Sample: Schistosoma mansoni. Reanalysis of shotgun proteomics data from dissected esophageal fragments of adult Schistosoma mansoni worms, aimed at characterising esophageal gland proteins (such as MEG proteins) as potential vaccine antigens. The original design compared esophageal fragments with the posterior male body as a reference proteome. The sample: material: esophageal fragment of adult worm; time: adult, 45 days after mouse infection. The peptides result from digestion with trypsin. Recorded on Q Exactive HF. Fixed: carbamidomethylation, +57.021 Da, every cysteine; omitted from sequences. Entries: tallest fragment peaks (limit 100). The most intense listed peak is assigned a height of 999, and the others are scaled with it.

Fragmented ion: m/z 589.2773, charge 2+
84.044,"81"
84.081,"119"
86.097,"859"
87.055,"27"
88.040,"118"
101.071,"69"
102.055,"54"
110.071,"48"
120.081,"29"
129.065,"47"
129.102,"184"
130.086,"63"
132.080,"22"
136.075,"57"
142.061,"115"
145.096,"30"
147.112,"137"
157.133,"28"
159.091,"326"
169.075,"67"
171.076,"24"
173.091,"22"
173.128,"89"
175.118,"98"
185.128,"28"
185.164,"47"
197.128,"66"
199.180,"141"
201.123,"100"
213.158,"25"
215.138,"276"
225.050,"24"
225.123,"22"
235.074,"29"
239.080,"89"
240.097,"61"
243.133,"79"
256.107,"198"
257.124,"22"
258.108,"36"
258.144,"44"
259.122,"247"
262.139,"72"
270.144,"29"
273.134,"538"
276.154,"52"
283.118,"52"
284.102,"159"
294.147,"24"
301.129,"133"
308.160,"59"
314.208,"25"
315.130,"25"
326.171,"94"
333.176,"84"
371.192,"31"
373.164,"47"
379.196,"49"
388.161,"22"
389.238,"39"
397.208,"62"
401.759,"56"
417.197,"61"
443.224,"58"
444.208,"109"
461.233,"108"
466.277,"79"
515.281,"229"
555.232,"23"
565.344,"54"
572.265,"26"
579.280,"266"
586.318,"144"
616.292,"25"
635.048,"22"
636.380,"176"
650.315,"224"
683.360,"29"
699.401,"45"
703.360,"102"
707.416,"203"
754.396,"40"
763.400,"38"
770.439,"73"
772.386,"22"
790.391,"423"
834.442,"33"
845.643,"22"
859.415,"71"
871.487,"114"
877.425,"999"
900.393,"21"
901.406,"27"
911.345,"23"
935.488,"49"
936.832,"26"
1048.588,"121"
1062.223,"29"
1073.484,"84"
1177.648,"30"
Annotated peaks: 147.112 y1+ +K, 262.139 y2+ +D, 333.176 y3+ +A, 461.233 y4+ +Q, 703.360 y6+ +LE, 790.391 y7+ +S, 877.425 y8+ +S, 301.129 b2+ +NW, 388.161 b3+ +S, 129.102 y1-H2O+, 130.086 y1-NH3+, 443.224 y4-H2O+, 444.208 y4-NH3+, 572.265 y5-H2O+, 772.386 y7-H2O+, 859.415 y8-H2O+, 283.118 b2-H2O+, 284.102 b2-NH3+, 87.055 a1+, 273.134 a2+, 173.128 internal SL-CO, 201.123 internal SL, 215.138 internal LE-CO, 225.123 internal LE-H2O, 240.097 internal EQ-H2O, 243.133 internal LE, 258.108 internal EQ, 315.130 internal QAD, 371.192 internal LEQ, 417.197 internal SSLE, 84.044 imm. E-H2O, 84.081 imm. K-NH3, 86.097 imm. L/I, 88.040 imm. D, 101.071 imm. Q, 102.055 imm. E, 159.091 imm. W
Peptide candidates:
#1 NWSSLEQADK: 0.99
Molecular formula: C50H76N14O19
Matched intensity: 57%
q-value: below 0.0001
Species: Schistosoma mansoni
Precursor neutral mass: 1176.540 Da
Order not shown by the fragments: N1-W2, L5-E6
Further peaks fit a co-eluting peptide: IISM(+15.99)QQGGNLAAVYKR, 3+, precursor 588.98. Ions: 175.118 y1+, 314.208 b3+, 466.277 y3+, 565.344 y4+, 636.380 y5+, 707.416 y6+, 1048.588 y10+